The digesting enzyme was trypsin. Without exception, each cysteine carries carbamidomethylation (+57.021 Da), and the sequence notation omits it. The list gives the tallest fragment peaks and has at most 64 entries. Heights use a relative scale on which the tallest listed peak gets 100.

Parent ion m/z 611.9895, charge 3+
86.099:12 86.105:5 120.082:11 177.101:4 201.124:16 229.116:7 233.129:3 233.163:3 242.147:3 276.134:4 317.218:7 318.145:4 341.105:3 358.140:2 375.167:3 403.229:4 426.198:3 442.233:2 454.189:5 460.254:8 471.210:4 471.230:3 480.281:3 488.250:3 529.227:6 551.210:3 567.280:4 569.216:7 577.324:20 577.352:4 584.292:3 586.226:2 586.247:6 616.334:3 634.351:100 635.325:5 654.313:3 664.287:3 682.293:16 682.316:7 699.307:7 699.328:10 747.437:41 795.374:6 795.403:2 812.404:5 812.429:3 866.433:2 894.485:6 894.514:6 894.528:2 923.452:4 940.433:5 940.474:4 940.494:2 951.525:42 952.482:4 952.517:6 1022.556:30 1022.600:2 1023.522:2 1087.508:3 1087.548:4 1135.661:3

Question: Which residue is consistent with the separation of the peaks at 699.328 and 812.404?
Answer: A residue mass of 113.084, that of leucine or isoleucine (L/I), matches the observed gap of 113.076.

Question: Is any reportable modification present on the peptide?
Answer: No, none to report.

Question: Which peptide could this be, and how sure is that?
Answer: DLDNAGLIAGFIGPYGLK (99%)

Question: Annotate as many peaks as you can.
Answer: 634.351 y6; 951.525 y9; 747.437 y7; 1022.556 y10; 577.324 y5; 682.293 b7-NH3; 201.124 a2; 86.099 imm(L/I); 120.082 imm(F); 699.328 b7; 569.216 b6-NH3; 317.218 y3; 229.116 b2; 586.247 b6; 795.374 b8-NH3; 529.227 b5; 894.514 y8; 812.404 b8; 318.145 int. GPY; 1087.548 b11; 940.474 b10; 276.134 int. AGF; 923.452 b10-NH3; 1135.661 y11; 480.281 y4; 375.167 int. GPYG; 242.147 int. AGL; 866.433 b9-NH3

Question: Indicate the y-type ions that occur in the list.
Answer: y3, y4, y5, y6, y7, y8, y9, y10 and y11.

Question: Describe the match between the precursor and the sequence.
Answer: The deviation from the calculated m/z of 611.9964 is -11.2 ppm.

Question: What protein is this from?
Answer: Proline--tRNA ligase (proS, A0AB37UZR5, Helicobacter pylori), residues 330 to 347.

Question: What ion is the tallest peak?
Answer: The peak at m/z 634.351 is assigned to y6, which represents the last 6 residues (GPYGLK), charge 1+.